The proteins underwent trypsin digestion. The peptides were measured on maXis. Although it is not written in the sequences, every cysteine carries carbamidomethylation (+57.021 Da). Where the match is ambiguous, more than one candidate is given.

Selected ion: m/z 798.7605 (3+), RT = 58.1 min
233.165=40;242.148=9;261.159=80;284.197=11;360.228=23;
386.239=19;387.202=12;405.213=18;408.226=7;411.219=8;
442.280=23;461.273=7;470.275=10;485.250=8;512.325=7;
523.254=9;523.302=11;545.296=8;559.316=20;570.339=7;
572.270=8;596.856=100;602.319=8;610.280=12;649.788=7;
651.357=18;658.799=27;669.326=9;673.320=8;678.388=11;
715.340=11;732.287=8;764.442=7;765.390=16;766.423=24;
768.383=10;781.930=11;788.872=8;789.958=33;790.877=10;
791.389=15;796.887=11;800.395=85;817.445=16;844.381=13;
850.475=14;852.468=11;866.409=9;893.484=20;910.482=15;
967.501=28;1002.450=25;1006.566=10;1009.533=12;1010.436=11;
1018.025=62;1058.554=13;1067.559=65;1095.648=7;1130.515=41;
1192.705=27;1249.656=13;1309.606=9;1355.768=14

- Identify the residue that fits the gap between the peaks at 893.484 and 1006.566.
  Gap: 113.082 | Match: leucine or isoleucine (L/I) | Residue mass: 113.084

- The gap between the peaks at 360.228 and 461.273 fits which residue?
  They sit 101.045 apart, and that matches threonine (T) (residue mass 101.048).

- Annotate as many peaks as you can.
  386.239 is y4, 523.302 is y5, 651.357 is y6, 764.442 is y7, 893.484 is y8, 1006.566 is y9, 1249.656 is y11, 781.930 is y14++, 817.445 is y15++, 910.482 is y17++, 967.501 is y18++, 1018.025 is y19++, 1067.559 is y20++, 261.159 is b2, 360.228 is b3, 461.273 is b4, 1058.554 is y20-H2O++, 673.320 is b6-NH3, 233.165 is a2

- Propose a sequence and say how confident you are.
  LFVTNDAATIVNELEIQHPAAK
Certainty: high, 99%

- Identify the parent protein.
  T-complex protein 1 subunit theta (CCT8, Q94K05), residues 63 to 84.

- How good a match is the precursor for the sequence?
  Taking 798.7603 as the calculated m/z, the error equals +0.2 ppm.

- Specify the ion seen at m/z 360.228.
  m/z 360.228 is assigned as b3, that is, the first 3 residues (LFV), charge 1+.

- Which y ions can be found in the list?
  y4, y5, y6, y7, y8, y9, y11, y14, y15, y17, y18, y19 and y20.